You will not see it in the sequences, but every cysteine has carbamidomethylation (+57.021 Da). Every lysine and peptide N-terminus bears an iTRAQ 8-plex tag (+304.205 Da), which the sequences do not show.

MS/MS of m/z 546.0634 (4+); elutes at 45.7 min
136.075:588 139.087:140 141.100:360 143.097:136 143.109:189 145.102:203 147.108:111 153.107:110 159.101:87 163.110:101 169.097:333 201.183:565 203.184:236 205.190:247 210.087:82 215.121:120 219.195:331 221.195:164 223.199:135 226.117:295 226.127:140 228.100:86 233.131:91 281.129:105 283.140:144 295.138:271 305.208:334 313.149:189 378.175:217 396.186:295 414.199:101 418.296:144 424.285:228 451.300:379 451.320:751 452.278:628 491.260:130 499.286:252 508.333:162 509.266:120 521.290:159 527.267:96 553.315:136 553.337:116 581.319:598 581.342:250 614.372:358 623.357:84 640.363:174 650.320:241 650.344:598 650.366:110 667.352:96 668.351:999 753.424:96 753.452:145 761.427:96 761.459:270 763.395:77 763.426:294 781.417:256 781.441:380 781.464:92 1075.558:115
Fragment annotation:
y1 +K	451.320
y2 +Y	614.372
y3 +F	761.459
b1 +F	452.278
b2 +E	581.319
b3 +S	668.351
b4 +L	781.441
b3-H2O	650.344
b4-H2O	763.426
b8-H2O	1075.558
a1	424.285
a2	553.337
a3	640.363
PA-CO internal	141.100
PA internal	169.097
PAG internal	226.117
PAGS internal	313.149
PAGST internal	414.199
imm. Y	136.075
Peptide candidates:
  FESLPAGSTLIFYK, almost certain, 99%
Modified residues: only the fixed ones; Molecular formula: C90[13C]14H161N21[15N]2O27; Mass error: -4.5 ppm; Backbone bonds with an ion: 7 of 13; Measured neutral mass: 2180.224 Da; Residues the ladder does not order: P5-I11

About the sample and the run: The biological source of the sample is Felis catus. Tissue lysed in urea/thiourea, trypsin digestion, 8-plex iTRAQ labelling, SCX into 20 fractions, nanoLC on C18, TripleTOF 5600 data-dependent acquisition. Experimental condition: time: 7 days post-infection. Digestion was done with trypsin. For these measurements the instrument was TripleTOF 5600.